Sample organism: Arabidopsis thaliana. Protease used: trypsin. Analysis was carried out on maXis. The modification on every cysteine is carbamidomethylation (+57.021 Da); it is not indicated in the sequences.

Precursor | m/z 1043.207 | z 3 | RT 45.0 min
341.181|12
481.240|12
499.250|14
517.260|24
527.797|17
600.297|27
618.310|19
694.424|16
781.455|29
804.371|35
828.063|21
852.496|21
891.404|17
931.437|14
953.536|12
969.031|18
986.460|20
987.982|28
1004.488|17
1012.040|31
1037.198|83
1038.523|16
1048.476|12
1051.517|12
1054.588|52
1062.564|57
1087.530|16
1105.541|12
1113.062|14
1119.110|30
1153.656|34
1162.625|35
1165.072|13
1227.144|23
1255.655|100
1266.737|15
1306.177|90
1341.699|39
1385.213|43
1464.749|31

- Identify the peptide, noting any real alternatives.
  VTSASATGESLTSEQQNGLLVTTASPHSLLK (99%)

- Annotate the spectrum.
  341.181 [b(4)-18], 499.250 [b(6)-18], 517.260 [b(6)], 527.797 [y(10)^2], 600.297 [b(7)-18], 618.310 [b(7)], 694.424 [y(6)], 781.455 [y(7)], 804.371 [b(9)], 852.496 [y(8)], 891.404 [b(10)], 953.536 [y(9)], 1004.488 [b(11)], 1012.040 [y(19)^2], 1037.198 [precursor-18^3], 1054.588 [y(10)], 1062.564 [y(20)^2], 1087.530 [b(12)-18], 1105.541 [b(12)], 1119.110 [y(21)^2], 1153.656 [y(11)], 1162.625 [y(22)^2], 1227.144 [y(23)^2], 1255.655 [y(24)^2], 1266.737 [y(12)], 1306.177 [y(25)^2], 1341.699 [y(26)^2], 1385.213 [y(27)^2]

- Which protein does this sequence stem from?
  Kinetochore-associated protein KNL-2 homolog (KNL2, F4KCE9), residues 302 to 332 (shared; other genes: 4).

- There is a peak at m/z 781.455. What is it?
  For m/z 781.455, the assignment is y(7): the last 7 residues (SPHSLLK), charge 1+.

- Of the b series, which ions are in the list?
  b6, b7, b9, b10, b11 and b12.